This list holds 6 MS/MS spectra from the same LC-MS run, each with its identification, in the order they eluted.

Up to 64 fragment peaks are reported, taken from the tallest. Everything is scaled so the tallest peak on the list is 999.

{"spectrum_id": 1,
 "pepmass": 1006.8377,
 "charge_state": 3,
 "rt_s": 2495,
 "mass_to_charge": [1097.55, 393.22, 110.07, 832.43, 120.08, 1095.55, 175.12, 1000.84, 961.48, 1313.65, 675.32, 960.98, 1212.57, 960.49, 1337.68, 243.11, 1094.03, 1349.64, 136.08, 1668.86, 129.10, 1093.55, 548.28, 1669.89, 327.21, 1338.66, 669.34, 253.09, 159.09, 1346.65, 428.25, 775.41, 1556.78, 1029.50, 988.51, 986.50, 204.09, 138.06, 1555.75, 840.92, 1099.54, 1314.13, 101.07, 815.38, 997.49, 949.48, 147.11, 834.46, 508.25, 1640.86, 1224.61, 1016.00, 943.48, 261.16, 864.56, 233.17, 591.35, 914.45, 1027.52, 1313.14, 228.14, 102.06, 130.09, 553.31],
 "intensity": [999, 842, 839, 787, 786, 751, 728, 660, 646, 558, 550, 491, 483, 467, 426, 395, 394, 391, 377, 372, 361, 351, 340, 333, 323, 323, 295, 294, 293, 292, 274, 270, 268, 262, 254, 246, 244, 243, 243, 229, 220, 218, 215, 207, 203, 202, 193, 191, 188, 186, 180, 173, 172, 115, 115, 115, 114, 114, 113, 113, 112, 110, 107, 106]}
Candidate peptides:
* AVRPEQAEVDIEFAIHDHQGPAVDFAR selected as M+1 [0.99]
Annotated peaks: 175.12 y(1) | 393.22 y(3) | 508.25 y(4) | 775.41 y(7) | 832.43 y(8) | 960.49 y(9) | 1097.55 y(10) | 1212.57 y(11) | 1349.64 y(12) | 675.32 y(12)(2+) | 840.92 y(15)(2+) | 327.21 b(3) | 553.31 b(5) | 1095.55 b(10) | 548.28 b(10)(2+) | 1337.68 b(12) | 669.34 b(12)(2+) | 1555.75 b(14) | 1668.86 b(15) | 960.98 b(17)(2+) | 1029.50 b(18)(2+) | 1093.55 b(19)(2+) | 1313.14 b(24)(2+) | 943.48 y(9)-17 | 1640.86 a(15) | 1000.84 precursor-17(3+) | 253.09 int(HD) | 101.07 Imm-Q | 102.06 Imm-E | 110.07 Imm-H | 120.08 Imm-F | 961.48 b(17)(2+) isotope | 1313.65 b(24)(2+) isotope

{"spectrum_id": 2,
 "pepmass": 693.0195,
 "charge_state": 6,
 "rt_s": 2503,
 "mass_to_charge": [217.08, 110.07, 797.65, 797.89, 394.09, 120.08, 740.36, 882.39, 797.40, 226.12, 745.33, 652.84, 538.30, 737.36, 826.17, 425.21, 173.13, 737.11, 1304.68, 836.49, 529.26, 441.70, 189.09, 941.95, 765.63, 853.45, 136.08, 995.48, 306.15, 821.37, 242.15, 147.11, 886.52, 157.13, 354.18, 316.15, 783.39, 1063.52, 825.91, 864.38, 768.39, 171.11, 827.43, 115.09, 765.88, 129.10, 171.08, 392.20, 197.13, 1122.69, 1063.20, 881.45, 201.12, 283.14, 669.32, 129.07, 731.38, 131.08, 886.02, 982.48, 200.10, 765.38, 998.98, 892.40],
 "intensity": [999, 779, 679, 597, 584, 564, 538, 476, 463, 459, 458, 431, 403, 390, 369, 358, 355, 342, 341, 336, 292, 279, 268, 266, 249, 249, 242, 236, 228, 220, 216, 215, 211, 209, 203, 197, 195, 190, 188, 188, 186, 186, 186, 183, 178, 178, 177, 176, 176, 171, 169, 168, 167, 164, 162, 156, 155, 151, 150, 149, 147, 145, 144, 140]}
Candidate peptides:
* TDVPQGAAILGAISGAHHVHQMAEHYGVPVILHTDHC(pam)AK selected as M+1 [0.90]
Annotated peaks: 147.11 y(1) | 392.20 y(3) | 529.26 y(4) | 745.33 y(6) | 882.39 y(7) | 441.70 y(7)(2+) | 995.48 y(8) | 1304.68 y(11) | 652.84 y(11)(2+) | 217.08 b(2) | 316.15 b(3) | 669.32 b(7) | 740.36 b(8) | 853.45 b(9) | 982.48 b(29)(3+) | 129.10 y(1)-18 | 201.12 y(2)-17 | 864.38 y(7)-18 | 189.09 a(2) | 200.10 int(GAA) | 242.15 int(LGA) | 283.14 int(PQG) | 354.18 int(PQGA) | 425.21 int(PQGAA) | 538.30 int(PQGAAI) | 110.07 Imm-H | 136.08 Imm-Y

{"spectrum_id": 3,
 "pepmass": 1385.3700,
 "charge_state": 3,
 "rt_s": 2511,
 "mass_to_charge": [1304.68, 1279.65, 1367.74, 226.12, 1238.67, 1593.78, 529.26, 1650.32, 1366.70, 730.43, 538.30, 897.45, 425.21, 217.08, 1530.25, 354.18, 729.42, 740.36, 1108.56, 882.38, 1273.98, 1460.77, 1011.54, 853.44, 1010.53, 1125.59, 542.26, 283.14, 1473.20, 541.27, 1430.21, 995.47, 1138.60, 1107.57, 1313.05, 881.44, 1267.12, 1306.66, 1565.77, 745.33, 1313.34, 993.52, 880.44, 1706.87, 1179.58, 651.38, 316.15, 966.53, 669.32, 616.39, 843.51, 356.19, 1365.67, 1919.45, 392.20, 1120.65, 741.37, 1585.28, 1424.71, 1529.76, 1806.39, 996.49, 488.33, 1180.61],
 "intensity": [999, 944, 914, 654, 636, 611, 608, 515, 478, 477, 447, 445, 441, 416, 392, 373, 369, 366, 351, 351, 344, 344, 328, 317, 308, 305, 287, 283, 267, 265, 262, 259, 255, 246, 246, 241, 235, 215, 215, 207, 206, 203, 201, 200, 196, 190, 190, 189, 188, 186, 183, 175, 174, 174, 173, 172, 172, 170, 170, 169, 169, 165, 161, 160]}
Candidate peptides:
* TDVPQGAAILGAISGAHHVHQMAEHYGVPVILHTDHC(pam)AK selected as M+2 [0.90]
Annotated peaks: 392.20 y(3) | 529.26 y(4) | 745.33 y(6) | 882.38 y(7) | 995.47 y(8) | 1108.56 y(9) | 1304.68 y(11) | 1460.77 y(13) | 1365.67 y(23)(2+) | 1529.76 y(27)(2+) | 1593.78 y(29)(2+) | 1650.32 y(30)(2+) | 1706.87 y(31)(2+) | 1806.39 y(34)(2+) | 1279.65 y(36)(3+) | 217.08 b(2) | 316.15 b(3) | 541.27 b(5) | 669.32 b(7) | 740.36 b(8) | 853.44 b(9) | 966.53 b(10) | 1424.71 b(28)(2+) | 1585.28 y(29)-17(2+) | 283.14 int(PQG) | 354.18 int(PQGA) | 425.21 int(PQGAA) | 538.30 int(PQGAAI) | 542.26 b(5) isotope | 1530.25 y(27)(2+) isotope

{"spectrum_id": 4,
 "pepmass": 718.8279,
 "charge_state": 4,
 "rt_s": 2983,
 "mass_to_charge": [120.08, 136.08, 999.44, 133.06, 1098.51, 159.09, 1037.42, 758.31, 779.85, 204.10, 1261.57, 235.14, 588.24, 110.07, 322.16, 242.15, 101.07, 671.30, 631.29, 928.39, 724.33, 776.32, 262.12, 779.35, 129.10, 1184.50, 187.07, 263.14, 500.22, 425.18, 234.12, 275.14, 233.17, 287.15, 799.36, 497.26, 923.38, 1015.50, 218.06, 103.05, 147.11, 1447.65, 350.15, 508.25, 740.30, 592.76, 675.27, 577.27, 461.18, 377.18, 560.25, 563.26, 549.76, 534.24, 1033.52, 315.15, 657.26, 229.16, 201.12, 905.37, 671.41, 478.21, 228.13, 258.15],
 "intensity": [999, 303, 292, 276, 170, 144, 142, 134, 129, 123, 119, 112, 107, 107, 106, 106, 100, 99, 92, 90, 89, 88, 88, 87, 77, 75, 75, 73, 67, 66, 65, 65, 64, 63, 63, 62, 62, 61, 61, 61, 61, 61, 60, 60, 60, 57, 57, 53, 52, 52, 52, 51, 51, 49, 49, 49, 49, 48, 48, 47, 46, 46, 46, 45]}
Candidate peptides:
* TAHDYSTFNFLQWYVAEQHEEEK [0.99]
Annotated peaks: 147.11 y(1) | 534.24 y(4) | 671.30 y(5) | 799.36 y(6) | 928.39 y(7) | 999.44 y(8) | 500.22 y(8)(2+) | 1098.51 y(9) | 549.76 y(9)(2+) | 1261.57 y(10) | 631.29 y(10)(2+) | 1447.65 y(11) | 724.33 y(11)(2+) | 425.18 b(4) | 588.24 b(5) | 675.27 b(6) | 776.32 b(7) | 923.38 b(8) | 1037.42 b(9) | 1184.50 b(10) | 592.76 b(10)(2+) | 129.10 y(1)-18 | 258.15 y(2)-18 | 779.35 y(12)-18(2+) | 779.85 y(12)-17(2+) | 657.26 b(6)-18 | 758.31 b(7)-18 | 905.37 b(8)-18 | 234.12 int(FN-28) | 235.14 int(YV-28) | 242.15 int(LQ) | 262.12 int(FN) | 263.14 int(YV) | 287.15 int(QW-28) | 315.15 int(QW) | 322.16 int(WY-28) | 350.15 int(WY) | 478.21 int(QWY) | 101.07 Imm-Q | 110.07 Imm-H | 120.08 Imm-F | 136.08 Imm-Y | 159.09 Imm-W

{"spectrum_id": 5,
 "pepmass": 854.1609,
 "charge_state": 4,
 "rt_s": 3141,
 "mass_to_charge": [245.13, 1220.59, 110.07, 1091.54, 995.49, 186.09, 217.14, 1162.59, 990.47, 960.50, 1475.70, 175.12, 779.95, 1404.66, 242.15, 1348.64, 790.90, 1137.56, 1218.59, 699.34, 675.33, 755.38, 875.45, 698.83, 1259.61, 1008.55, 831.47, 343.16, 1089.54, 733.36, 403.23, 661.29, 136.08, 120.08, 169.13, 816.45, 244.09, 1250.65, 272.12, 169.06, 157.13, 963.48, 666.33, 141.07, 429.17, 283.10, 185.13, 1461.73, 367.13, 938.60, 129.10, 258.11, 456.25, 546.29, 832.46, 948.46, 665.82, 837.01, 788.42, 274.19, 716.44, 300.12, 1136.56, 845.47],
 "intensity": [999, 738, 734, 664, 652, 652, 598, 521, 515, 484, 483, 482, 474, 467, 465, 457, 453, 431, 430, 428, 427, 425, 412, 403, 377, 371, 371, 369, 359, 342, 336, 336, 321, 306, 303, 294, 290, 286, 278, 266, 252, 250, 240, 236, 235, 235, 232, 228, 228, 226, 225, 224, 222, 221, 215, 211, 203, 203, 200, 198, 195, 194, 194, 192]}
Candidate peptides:
* ANNEPPAEHEPPAGLYHLAWEVDSLEELER selected as M+1 [0.90]
Annotated peaks: 175.12 y(1) | 546.29 y(4) | 675.33 y(5) | 788.42 y(6) | 875.45 y(7) | 990.47 y(8) | 1089.54 y(9) | 1218.59 y(10) | 1404.66 y(11) | 1475.70 y(12) | 1162.59 y(20)(2+) | 995.49 y(26)(3+) | 186.09 b(2) | 429.17 b(4) | 169.06 b(2)-17 | 283.10 b(3)-17 | 242.15 int(AGL) | 110.07 Imm-H | 136.08 Imm-Y

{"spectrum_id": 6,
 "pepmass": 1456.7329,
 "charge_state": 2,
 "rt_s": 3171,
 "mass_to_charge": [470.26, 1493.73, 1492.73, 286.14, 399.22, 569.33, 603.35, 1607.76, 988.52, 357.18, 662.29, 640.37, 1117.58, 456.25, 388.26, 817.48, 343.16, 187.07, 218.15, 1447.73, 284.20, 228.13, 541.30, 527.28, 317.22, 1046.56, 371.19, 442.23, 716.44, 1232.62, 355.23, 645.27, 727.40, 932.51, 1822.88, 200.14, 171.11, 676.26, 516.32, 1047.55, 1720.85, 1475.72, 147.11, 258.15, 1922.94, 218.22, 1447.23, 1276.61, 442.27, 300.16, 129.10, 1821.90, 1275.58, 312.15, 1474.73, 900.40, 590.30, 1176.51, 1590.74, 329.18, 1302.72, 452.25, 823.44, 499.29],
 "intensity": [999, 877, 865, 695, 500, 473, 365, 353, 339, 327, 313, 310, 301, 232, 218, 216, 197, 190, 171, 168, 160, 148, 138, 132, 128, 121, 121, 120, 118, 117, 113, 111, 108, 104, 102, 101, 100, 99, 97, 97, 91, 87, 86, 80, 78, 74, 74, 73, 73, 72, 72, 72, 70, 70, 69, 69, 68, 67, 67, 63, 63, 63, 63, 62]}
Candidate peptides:
* DAVIAVASNFTTLDPYDANDTLSQAVAK selected as M+2 [0.99]
Annotated peaks: 147.11 y(1) | 218.15 y(2) | 317.22 y(3) | 388.26 y(4) | 516.32 y(5) | 603.35 y(6) | 716.44 y(7) | 817.48 y(8) | 932.51 y(9) | 1046.56 y(10) | 1117.58 y(11) | 1232.62 y(12) | 1492.73 y(14) | 1607.76 y(15) | 1720.85 y(16) | 1821.90 y(17) | 1922.94 y(18) | 187.07 b(2) | 286.14 b(3) | 399.22 b(4) | 470.26 b(5) | 569.33 b(6) | 640.37 b(7) | 727.40 b(8) | 988.52 b(10) | 129.10 y(1)-18 | 200.14 y(2)-18 | 499.29 y(5)-17 | 1474.73 y(14)-18 | 1475.72 y(14)-17 | 1590.74 y(15)-17 | 452.25 b(5)-18 | 823.44 b(9)-18 | 258.15 a(3) | 1447.23 precursor-17(2+) | 171.11 int(AV) | 284.20 int(AVI) | 329.18 int(LSQ) | 355.23 int(AVIA) | 676.26 int(PYDAND) | 1447.73 precursor-17(2+) isotope | 1493.73 y(14) isotope

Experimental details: Proteins were subjected to digestion with trypsin. Instrument | Q Exactive.